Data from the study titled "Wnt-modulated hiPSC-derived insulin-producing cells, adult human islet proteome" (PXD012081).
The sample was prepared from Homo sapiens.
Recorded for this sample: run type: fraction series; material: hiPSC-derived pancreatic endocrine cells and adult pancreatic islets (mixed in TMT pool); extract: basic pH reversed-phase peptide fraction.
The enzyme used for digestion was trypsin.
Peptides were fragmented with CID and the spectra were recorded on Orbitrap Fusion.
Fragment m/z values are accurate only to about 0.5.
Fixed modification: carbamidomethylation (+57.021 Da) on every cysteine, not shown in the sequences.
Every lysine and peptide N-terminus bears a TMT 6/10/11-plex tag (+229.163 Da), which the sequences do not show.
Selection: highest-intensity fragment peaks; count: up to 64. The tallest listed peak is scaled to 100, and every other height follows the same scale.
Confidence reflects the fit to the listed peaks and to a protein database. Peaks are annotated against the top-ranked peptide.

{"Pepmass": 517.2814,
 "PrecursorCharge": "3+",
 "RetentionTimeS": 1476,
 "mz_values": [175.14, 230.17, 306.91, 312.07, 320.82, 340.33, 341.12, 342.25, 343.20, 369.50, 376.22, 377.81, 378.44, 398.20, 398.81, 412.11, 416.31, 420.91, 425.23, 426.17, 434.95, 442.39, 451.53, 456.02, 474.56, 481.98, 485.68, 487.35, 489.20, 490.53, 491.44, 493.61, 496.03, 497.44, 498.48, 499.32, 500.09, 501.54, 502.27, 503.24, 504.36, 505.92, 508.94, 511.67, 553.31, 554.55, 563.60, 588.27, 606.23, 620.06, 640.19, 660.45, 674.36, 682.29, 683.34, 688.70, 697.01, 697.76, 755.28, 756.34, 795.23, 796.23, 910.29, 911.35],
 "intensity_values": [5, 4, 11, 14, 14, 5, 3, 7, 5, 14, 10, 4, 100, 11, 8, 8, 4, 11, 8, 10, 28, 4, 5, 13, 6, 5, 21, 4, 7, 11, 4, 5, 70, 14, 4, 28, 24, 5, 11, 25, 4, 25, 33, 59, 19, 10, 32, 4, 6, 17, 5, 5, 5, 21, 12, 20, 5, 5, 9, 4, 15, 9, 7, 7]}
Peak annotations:
  175.14 y1+
  312.07 y2+
  320.82 b4++
  378.44 b5++
  398.20 y6++ or b2-H2O+
  412.11 y10+++
  416.31 b2+
  425.23 y3+
  434.95 b6++
  456.02 y7++
  499.32 b7++
  503.24 b3+
  504.36 b3+ M+1
  553.31 y4+
  563.60 b8++
  620.06 b9++
  640.19 b4+
  682.29 y5+
  683.34 y5+ M+1
  688.70 b10++
  755.28 b5+
  756.34 b5+ M+1
Suggested sequence: SVSHDLEQLHR, 99%
Modified residues: only the fixed ones; Chemical formula: C63[13C]4H109N20[15N]O21; Intensity explained: 45%; Source protein: TAF6-like RNA polymerase II p300/CBP-associated factor-associated factor 65 kDa subunit 6L (TAF6L, Q9Y6J9); Precursor neutral mass: 1548.822 Da